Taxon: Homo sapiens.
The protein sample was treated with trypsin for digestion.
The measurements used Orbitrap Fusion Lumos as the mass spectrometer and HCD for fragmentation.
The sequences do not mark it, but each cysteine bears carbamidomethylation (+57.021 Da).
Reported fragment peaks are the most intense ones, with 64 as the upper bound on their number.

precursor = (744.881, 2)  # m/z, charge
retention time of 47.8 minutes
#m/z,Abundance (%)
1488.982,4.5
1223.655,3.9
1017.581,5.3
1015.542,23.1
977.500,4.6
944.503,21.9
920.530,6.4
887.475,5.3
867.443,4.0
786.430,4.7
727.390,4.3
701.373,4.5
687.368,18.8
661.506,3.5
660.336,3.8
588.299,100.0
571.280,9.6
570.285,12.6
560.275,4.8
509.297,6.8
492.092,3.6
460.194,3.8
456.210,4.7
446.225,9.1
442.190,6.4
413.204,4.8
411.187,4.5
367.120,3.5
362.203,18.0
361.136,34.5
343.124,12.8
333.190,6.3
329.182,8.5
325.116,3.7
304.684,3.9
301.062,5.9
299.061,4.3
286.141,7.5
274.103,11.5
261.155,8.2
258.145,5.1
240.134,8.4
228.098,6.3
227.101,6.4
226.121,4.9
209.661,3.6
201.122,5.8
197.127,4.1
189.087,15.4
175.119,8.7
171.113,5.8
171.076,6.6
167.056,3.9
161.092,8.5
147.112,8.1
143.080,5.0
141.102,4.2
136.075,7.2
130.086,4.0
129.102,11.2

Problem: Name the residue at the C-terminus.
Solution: K, that is, lysine.

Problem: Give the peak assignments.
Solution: {"y1-H2O": 129.102, "y1-NH3": 130.086, "y1": 147.112, "a2": 161.092, "b2-H2O": 171.076, "b2": 189.087, "int. VP": 197.127, "int. TV": 201.122, "int. PE": 227.101, "b3-H2O": 228.098, "int. GTV-H2O": 240.134, "int. GTV": 258.145, "y2": 261.155, "int. TGD": 274.103, "int. GDI": 286.141, "int. AGTV": 329.182, "b4-H2O": 343.124, "b4": 361.136, "y3": 362.203, "int. PETN": 442.190, "b5-H2O": 456.210, "y5-H2O": 570.285, "y5": 588.299, "y6": 687.368, "y7": 786.430, "y8": 887.475, "y9": 944.503, "y10": 1015.542}

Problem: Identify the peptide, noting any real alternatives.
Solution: STGDIAGTVVPETNK - very high, 99%

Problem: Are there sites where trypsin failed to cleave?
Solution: Count: 0.